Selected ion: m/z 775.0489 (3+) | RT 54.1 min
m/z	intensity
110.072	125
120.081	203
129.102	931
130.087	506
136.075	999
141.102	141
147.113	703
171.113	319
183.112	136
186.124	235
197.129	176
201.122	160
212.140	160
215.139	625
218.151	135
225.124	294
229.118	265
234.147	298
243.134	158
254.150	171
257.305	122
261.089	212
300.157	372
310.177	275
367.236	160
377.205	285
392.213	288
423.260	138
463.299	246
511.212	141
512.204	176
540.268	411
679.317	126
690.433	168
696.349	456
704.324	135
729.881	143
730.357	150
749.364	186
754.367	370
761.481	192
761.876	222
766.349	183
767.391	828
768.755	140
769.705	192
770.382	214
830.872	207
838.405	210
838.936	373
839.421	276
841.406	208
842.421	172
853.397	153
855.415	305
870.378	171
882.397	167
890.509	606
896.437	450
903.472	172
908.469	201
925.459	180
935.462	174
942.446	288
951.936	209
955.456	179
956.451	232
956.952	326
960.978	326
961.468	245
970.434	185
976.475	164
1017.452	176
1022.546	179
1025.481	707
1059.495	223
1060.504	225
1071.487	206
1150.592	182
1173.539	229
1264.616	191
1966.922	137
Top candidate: VIHIINAEMENYEAGVYTEK (confidence 99%)
Molecular formula: C103H159N25O34S | Monoisotopic mass: 2322.1202 Da | Mass error: +2.0 ppm | Intensity explained: 37% | Bonds covered: 12 of 19 | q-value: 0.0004 | Observed mass: 2322.125 Da
Fragment annotation: 110.072 is imm H; 129.102 is y1-H2O; 130.087 is y1-NH3; 136.075 is imm Y; 147.113 is y1; 377.205 is y3; 463.299 is b4; 540.268 is y4; 679.317 is y6-NH3; 690.433 is b6; 696.349 is y6; 761.481 is b7; 767.391 is y7; 890.509 is b8; 896.437 is y8; 1059.495 is y9; 1060.504 is y9 13C; 1150.592 is b10; 1173.539 is y10; 1264.616 is b11

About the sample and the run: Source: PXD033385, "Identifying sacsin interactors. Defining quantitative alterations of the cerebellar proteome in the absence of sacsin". Organisms in this study: Homo sapiens and Mus musculus. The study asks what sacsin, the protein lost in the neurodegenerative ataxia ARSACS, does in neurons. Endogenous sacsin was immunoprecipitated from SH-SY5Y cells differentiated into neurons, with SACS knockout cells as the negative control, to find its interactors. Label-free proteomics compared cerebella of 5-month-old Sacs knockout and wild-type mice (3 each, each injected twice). Sample conditions: strain: C57BL/6; material: cerebellum; genotype: Sacs knockout; extract: whole tissue lysate (8 M urea); method: Orbitrap Exploris 480. Cleaved with trypsin. Peptides were fragmented with HCD.